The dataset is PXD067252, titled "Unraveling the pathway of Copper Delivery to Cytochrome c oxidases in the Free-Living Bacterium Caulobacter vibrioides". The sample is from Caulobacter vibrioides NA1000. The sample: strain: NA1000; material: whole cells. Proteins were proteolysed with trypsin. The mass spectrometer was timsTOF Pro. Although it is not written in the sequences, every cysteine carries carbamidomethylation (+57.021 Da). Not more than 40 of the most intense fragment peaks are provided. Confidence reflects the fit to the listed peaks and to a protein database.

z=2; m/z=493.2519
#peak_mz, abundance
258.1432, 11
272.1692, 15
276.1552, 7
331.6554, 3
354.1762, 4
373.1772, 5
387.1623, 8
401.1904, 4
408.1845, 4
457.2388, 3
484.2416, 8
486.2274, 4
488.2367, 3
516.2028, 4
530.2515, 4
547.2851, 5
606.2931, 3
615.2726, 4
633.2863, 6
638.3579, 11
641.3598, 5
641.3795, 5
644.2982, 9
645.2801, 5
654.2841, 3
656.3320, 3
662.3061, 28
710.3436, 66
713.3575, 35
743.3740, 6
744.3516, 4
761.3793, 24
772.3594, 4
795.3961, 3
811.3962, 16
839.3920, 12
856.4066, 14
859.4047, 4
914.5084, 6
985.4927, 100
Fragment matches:
y2 +EK	276.16
y4 +RD	547.29
y5 +D	662.31
y5++	331.66
y6 +V	761.38
b6	710.34
b7 +E	839.39
y2-H2O	258.14
y3-H2O	373.18
y4-NH3	530.25
y5-H2O	644.30
y5-NH3	645.28
y6-H2O	743.37
y6-NH3	744.35
a7	811.40
prec-H2O++	484.24
prec	985.49
int. DRD	387.16
int. VDRD	486.23
int. DRDE	516.20
Top hit: [Glu->pyro-Glu]-EIVDRDEK - medium